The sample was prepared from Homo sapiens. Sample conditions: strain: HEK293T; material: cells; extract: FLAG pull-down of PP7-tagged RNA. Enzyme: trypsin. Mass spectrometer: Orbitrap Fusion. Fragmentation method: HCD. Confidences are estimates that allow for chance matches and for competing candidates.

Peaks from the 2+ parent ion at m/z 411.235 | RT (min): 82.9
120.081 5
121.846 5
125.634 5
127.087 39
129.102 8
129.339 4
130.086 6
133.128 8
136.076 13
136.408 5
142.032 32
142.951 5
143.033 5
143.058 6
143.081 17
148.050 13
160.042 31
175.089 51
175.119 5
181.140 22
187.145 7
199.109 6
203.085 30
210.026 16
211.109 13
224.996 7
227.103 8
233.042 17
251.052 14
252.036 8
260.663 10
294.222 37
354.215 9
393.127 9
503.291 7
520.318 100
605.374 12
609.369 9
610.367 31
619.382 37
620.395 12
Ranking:
* AMVPELR(+6.02) (strong, 95%)
Mods: a heavy SILAC label on R7
Formula: C29[13C]6H62N10O10S
Cleavages seen: 4 of 6
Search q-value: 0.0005
From protein: Pre-mRNA-splicing factor ATP-dependent RNA helicase DHX16 (DHX16, O60231)
Protein's organism: Homo sapiens
Ions assigned:
175.09	a2
181.14	y1
199.11	int(PE-CO)
203.09	b2
227.10	int(PE)
260.66	y4^2
294.22	y2
503.29	y4-NH3
520.32	y4
619.38	y5